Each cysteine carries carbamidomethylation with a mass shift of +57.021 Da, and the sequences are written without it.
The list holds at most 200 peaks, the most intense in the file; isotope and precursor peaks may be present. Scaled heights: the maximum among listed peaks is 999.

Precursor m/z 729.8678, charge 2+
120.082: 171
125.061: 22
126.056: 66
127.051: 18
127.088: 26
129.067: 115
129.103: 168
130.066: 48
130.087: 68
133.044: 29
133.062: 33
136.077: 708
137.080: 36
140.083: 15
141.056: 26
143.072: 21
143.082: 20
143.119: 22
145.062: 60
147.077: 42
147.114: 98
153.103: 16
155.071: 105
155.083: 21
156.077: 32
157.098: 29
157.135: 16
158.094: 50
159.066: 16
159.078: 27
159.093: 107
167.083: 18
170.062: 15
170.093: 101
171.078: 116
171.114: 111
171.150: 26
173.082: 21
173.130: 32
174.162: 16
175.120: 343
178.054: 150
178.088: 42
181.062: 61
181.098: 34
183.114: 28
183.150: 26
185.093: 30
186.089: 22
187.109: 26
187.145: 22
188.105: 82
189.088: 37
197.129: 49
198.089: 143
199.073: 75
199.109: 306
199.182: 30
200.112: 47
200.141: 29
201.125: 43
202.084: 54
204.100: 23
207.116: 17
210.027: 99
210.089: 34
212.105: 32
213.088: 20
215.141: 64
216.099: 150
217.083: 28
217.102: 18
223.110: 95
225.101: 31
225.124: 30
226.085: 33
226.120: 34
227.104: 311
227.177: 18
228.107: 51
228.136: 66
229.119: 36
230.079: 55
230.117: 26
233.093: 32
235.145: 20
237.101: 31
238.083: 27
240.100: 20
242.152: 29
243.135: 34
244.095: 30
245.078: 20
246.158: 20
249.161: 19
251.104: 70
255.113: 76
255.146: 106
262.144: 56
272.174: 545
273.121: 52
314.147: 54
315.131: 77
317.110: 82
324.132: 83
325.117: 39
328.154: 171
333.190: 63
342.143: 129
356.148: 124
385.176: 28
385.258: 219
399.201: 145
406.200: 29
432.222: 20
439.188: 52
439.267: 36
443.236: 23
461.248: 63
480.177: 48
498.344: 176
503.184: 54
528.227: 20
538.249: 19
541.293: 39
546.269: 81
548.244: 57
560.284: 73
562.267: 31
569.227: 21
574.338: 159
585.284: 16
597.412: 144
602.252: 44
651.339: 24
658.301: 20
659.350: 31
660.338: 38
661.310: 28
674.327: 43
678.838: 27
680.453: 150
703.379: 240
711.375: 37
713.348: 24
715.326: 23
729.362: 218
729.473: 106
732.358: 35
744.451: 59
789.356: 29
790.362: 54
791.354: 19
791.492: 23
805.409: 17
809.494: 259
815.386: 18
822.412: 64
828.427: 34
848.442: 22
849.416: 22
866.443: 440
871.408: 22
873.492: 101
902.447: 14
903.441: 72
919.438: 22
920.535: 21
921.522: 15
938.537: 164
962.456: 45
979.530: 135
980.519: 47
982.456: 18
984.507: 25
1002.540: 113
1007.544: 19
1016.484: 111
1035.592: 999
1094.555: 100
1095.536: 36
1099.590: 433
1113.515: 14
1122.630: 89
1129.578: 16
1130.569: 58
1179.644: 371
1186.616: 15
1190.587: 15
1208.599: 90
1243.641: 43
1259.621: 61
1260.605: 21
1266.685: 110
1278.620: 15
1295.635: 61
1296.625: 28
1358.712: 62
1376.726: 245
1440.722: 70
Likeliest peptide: QSGSPEEM[Oxidation]VLLPR
Confidence in the match: high, 99%
PTMs: oxidation on M8
Explained intensity: 36%
Bond coverage: 11 of 12
Measured neutral mass: 1457.721 Da
Peak identities:
y1-NH3	158.094
y1	175.120
a2	188.105
b2-H2O	198.089
b2-NH3	199.073
b2	216.099
b2 isotope	217.102
b3-H2O	255.113
y2-NH3	255.146
y2	272.174
b3	273.121
b4-H2O	342.143
int. PEE	356.148
y3	385.258
y4	498.344
int. PEEM[Oxidation]	503.184
y9-H2O^2	541.293
b6-NH3	569.227
y5	597.412
int. PEEM[Oxidation]V	602.252
y6-CH4SO	680.453
y6	744.451
y7-CH4SO	809.494
y7	873.492
y8-CH4SO	938.537
y8	1002.540
y9-CH4SO	1035.592
y9	1099.590
y10-CH4SO	1122.630
y11-CH4SO	1179.644
y10	1186.616
y11	1243.641
y12-CH4SO	1266.685

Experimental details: Organism of origin: Homo sapiens. Experimental condition: strain: Jurkat clone E6-1; material: cells; medium: RPMI-1640 with 10% FBS. Digest: trypsin. Note that the instrument was Q Exactive. Where isotope peaks gave a fragment's charge, it was converted to its singly charged m/z.